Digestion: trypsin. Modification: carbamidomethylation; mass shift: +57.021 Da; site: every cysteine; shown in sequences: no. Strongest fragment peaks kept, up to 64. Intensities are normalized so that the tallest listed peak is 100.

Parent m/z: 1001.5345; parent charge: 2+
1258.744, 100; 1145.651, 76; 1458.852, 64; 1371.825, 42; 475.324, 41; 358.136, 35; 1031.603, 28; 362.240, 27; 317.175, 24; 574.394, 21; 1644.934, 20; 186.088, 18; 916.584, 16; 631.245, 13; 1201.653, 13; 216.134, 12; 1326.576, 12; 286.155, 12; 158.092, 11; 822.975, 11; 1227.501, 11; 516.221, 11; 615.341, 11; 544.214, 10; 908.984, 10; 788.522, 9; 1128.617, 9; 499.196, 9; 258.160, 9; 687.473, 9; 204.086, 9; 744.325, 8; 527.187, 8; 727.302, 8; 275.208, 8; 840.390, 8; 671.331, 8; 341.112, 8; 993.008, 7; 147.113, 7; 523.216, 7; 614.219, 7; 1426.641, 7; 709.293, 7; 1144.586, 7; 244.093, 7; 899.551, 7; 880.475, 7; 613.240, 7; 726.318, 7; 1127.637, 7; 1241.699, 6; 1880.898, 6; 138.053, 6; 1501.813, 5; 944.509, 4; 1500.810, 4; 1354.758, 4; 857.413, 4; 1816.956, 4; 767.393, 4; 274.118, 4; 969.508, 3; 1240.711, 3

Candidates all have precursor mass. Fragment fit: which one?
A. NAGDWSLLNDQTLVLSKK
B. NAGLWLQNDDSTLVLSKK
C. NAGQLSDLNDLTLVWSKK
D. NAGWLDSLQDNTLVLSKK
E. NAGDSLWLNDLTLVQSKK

Candidate A, NAGDWSLLNDQTLVLSKK. Totals of matched b and y ions: 25 for A, 12 for B, 8 for C, 16 for D and 17 for E.

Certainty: 0.99
Fragment ions:
147.113,y1
275.208,y2
362.240,y3
475.324,y4
574.394,y5
687.473,y6
788.522,y7
916.584,y8
1031.603,y9
1145.651,y10
1258.744,y11
1371.825,y12
1458.852,y13
1644.934,y14
822.975,y14++
880.475,y15++
1816.956,y16
908.984,y16++
944.509,y17++
186.088,b2
358.136,b4
544.214,b5
631.245,b6
744.325,b7
857.413,b8
899.551,y8-NH3
1127.637,y10-H2O
1128.617,y10-NH3
1240.711,y11-H2O
1241.699,y11-NH3
341.112,b4-NH3
527.187,b5-NH3
613.240,b6-H2O
614.219,b6-NH3
726.318,b7-H2O
727.302,b7-NH3
840.390,b8-NH3
158.092,a2
516.221,a5
993.008,prec-NH3++
216.134,internal-SK
244.093,internal-DQ
274.118,internal-WS